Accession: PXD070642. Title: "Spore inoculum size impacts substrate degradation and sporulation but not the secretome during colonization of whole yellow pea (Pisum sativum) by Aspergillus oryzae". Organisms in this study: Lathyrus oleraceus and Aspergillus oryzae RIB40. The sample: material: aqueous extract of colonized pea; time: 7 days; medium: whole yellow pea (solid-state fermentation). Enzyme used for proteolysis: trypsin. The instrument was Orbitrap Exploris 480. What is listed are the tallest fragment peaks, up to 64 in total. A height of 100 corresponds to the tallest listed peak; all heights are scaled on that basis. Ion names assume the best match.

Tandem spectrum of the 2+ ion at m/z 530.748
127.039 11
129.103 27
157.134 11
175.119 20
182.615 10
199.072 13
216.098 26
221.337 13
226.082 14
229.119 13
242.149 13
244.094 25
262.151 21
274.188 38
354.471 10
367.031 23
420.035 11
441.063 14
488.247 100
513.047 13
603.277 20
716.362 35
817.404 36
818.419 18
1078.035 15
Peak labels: 175.119 -> y1 +R, 262.151 -> y2 +S, 488.247 -> y4 +PE, 603.277 -> y5 +D, 716.362 -> y6 +L, 817.404 -> y7 +T, 244.094 -> b2 +NE, 226.082 -> b2-H2O, 216.098 -> a2, 229.119 -> LD internal
Proposed sequence: NETLDPESR (prob. 99%)
Modifications: none | Elemental formula: C42H69N13O19 | Intensity explained: 56% | From protein: DNA, SC005 (AO090005000457, Q2USE5) | Location: 120-128 | Order not fixed by the main ion series: N1-E2, P6-E7